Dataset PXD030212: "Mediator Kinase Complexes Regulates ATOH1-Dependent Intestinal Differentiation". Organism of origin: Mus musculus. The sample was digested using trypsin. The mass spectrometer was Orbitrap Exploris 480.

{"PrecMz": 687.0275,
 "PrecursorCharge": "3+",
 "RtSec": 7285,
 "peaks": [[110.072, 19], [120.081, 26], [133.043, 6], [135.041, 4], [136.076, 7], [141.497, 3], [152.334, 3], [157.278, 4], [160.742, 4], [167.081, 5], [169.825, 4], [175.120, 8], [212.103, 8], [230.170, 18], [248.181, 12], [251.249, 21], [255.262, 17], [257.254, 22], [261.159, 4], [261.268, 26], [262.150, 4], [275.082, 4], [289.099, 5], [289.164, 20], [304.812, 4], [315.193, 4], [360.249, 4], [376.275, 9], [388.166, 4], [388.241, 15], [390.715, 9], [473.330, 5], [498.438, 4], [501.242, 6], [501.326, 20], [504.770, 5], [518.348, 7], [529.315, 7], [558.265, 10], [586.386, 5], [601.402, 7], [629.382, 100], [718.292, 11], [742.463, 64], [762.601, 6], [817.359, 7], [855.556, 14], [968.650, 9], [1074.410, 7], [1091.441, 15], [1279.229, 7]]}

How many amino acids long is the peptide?
16 amino acid residues.

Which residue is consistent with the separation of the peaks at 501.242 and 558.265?
The two peaks differ by 57.023; this matches glycine (G), residue mass 57.021.

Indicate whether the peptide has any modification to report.
Yes, it carries a TMT 6/10/11-plex tag on the N-terminus, carbamidomethylation on C9 and carbamidomethylation on C11.

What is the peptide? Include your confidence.
(tmt)-SALQIIINC(cam)VC(cam)GPDNR
ID confidence: 0.99
Other candidates: none in contention

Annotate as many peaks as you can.
- 175.120: y1
- 289.164: y2
- 501.242: y4
- 558.265: y5
- 718.292: y6
- 817.359: y7
- 1091.441: y9
- 388.241: b2
- 501.326: b3
- 629.382: b4
- 742.463: b5
- 855.556: b6
- 968.650: b7
- 1074.410: y9-17
- 360.249: a2
- 473.330: a3
- 275.082: internal-NC(cam)
- 388.166: internal-INC(cam)
- 133.043: Imm-C(cam)
- 230.170: cleaved tag